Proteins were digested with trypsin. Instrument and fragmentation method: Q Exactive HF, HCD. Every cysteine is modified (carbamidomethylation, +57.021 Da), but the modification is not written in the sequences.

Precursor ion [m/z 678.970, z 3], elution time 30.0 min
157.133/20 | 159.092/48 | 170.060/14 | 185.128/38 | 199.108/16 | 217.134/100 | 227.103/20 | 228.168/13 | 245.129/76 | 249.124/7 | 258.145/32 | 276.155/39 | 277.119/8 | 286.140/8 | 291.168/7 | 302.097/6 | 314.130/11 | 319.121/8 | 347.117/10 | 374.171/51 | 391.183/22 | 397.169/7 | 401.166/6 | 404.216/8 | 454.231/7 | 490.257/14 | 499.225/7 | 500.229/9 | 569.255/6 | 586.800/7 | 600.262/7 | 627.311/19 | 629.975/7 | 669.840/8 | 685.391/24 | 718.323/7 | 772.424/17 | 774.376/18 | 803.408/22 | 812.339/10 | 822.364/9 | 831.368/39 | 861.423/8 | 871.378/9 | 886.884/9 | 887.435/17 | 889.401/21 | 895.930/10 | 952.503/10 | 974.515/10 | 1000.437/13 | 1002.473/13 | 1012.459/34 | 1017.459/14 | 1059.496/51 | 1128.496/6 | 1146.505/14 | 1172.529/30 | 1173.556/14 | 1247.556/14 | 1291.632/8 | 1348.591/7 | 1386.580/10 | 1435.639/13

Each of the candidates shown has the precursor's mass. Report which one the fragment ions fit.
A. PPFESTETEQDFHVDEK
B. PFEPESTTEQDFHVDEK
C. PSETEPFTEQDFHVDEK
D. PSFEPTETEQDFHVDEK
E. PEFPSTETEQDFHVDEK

Candidate B, PFEPESTTEQDFHVDEK. Count the b and y ions that match: 9 for A, 16 for B, 10 for C, 9 for D and 12 for E.

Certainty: near certain
Peak assignments:
ion	m/z
int(EP-CO)	199.108
a2	217.134
int(EP)	227.103
b2	245.129
int(FE-CO)	249.124
y2-H2O	258.145
y2	276.155
int(FE)	277.119
b3	374.171
y3	391.183
y4	490.257
y8-H2O++	500.229
b5	600.262
y5	627.311
y12++	718.323
y6	774.376
y14-H2O++	822.364
y14++	831.368
b8-H2O	871.378
y15-H2O++	886.884
b8	889.401
b9-H2O	1000.437
y8	1017.459
b10-H2O	1128.496
b10	1146.505
y10	1247.556
y11	1348.591
y12	1435.639